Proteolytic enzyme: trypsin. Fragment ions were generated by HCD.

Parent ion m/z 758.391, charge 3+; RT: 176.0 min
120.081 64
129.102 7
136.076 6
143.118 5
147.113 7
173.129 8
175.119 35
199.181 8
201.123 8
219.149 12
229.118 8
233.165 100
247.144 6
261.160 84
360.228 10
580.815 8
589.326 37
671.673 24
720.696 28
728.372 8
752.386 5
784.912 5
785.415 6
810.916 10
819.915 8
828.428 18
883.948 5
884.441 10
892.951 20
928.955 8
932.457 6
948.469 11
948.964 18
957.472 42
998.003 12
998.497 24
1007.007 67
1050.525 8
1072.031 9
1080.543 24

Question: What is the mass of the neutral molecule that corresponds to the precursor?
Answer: Evaluating 3 × (m/z − 1.00728) gives 2272.151 Da.

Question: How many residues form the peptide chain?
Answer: 18 amino acid residues.

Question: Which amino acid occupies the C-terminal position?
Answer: R, that is, arginine.

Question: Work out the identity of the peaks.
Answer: y1 175.119, y9++ 589.326, y11++ 728.372, y12++ 784.912, y13++ 828.428, y14++ 892.951, y15++ 957.472, y16++ 1007.007, y16+++ 671.673, y17++ 1080.543, y17+++ 720.696, b2 261.160, b3 360.228, y9-NH3++ 580.815, y13-NH3++ 819.915, y14-NH3++ 884.441, y15-H2O++ 948.469, y15-NH3++ 948.964, y16-H2O++ 998.003, y16-NH3++ 998.497, y17-NH3++ 1072.031, b14-NH3++ 883.948, a2 233.165, prec-H2O+++ 752.386, internal SI-CO 173.129, internal SI 201.123, internal FV-CO 219.149, internal VE 229.118, internal FV 247.144, immonium F 120.081, immonium Y 136.076, y12++ M+1 785.415

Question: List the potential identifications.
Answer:
* IFVEESIYDEFVRRSVER | very strong, 99%